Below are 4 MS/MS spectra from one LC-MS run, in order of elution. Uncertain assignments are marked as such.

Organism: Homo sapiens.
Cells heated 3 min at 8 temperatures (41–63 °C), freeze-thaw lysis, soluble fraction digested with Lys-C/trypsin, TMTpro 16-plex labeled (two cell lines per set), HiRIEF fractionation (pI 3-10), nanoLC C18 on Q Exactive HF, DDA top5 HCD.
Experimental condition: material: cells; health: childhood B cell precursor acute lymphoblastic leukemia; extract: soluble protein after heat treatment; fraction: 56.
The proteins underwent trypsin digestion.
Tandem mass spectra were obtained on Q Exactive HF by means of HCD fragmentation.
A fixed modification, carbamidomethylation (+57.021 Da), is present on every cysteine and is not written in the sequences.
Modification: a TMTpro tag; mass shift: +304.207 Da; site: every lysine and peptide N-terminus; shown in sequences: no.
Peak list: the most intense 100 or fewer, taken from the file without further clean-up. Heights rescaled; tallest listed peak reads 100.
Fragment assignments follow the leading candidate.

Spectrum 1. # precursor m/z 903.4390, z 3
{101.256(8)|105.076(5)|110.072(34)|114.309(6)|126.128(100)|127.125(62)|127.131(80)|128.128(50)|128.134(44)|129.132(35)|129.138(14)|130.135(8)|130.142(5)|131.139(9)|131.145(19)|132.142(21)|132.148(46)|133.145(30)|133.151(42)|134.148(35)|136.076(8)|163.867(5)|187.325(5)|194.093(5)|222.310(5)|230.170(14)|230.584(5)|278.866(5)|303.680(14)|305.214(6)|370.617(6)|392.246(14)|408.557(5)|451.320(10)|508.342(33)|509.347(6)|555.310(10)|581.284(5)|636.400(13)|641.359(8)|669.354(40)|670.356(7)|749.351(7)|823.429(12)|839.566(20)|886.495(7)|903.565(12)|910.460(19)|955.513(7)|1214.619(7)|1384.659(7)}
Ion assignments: none made
Interpretation: unidentified

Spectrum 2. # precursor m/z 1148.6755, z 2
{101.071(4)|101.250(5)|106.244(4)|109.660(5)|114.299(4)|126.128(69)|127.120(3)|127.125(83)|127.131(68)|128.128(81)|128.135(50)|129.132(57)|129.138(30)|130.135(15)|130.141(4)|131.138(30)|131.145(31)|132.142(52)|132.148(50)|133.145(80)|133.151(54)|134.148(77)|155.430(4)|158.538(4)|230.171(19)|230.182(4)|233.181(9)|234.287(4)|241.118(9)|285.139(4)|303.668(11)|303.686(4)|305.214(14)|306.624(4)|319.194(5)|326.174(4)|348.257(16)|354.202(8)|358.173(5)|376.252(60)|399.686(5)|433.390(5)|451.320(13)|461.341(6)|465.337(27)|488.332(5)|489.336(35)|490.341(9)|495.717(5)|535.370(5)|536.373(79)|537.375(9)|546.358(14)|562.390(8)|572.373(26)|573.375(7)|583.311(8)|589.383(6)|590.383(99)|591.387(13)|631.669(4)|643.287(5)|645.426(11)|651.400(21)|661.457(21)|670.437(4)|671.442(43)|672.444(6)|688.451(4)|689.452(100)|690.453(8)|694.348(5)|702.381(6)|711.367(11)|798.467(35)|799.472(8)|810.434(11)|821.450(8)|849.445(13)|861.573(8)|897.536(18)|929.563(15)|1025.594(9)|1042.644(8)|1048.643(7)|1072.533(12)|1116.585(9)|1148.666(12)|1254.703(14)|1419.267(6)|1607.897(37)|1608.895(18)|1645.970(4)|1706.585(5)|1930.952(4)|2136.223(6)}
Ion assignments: none made
Interpretation: no peptide assigned

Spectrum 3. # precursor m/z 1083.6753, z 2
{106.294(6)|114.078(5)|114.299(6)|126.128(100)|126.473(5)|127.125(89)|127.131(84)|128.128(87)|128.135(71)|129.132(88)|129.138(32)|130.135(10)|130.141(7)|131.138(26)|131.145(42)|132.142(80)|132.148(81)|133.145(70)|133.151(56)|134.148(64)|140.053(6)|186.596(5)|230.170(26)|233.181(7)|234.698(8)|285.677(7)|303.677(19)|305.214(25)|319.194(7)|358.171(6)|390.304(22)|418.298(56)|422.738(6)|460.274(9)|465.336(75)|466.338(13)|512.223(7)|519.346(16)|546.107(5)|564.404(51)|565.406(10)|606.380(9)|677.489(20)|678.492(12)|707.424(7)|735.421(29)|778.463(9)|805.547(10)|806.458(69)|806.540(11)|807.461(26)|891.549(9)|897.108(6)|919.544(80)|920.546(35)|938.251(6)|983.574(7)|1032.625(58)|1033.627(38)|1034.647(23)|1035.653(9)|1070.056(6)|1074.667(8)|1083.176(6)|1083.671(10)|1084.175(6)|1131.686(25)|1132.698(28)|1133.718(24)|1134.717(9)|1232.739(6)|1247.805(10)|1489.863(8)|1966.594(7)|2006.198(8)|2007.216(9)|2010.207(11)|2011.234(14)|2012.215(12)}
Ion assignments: none made
Interpretation: no reliable match

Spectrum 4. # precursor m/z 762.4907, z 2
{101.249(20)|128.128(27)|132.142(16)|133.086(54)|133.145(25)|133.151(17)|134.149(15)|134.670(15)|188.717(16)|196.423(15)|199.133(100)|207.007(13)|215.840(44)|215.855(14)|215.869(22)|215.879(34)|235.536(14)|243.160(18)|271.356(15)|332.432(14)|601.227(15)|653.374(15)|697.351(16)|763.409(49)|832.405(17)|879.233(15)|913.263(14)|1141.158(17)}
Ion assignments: none made
Interpretation: no reliable match